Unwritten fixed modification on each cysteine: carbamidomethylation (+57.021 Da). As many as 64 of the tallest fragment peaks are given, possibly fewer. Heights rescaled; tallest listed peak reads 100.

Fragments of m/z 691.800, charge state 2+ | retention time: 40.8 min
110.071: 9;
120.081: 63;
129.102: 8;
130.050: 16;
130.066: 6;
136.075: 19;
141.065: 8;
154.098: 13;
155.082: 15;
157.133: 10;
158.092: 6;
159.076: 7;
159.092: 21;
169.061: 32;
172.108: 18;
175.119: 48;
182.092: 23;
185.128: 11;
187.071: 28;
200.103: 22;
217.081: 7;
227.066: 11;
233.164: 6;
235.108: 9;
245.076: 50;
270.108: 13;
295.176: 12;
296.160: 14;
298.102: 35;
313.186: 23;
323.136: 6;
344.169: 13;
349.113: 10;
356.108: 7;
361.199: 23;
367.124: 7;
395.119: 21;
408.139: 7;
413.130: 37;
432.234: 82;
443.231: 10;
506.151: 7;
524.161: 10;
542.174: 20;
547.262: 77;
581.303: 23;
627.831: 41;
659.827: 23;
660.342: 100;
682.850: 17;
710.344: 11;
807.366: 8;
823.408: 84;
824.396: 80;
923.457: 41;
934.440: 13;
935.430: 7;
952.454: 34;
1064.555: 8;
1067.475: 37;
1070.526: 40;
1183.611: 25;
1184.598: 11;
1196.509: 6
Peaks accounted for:
  175.119 y1 +R
  361.199 y2 +W
  432.234 y3 +A
  547.262 y4 +D
  660.342 y5 +L
  823.408 y6 +Y
  952.454 y7 +E
  1067.475 y8 +D
  1196.509 y9 +E
  187.071 b2 +EG
  158.092 y1-17
  344.169 y2-17
  934.440 y7-18
  935.430 y7-17
  169.061 b2-18
  298.102 b3-18
  413.130 b4-18
  542.174 b5-18
  159.076 a2
  217.081 ED-28 internal
  227.066 ED-18 internal
  245.076 ED internal
  408.139 DEY internal
  136.075 Y immonium
  159.092 W immonium
First choice: EGEDEYLDAWR [secure]
Mods: none | Elemental formula: C60H83N15O23 | Calculated mass: 1381.5786 Da | Explained intensity: 53% | Precursor neutral mass: 1381.585 Da | Residues whose order the peaks leave open: E1-G2

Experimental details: The digesting enzyme was trypsin. The spectra come from Q Exactive, and fragmentation was by HCD.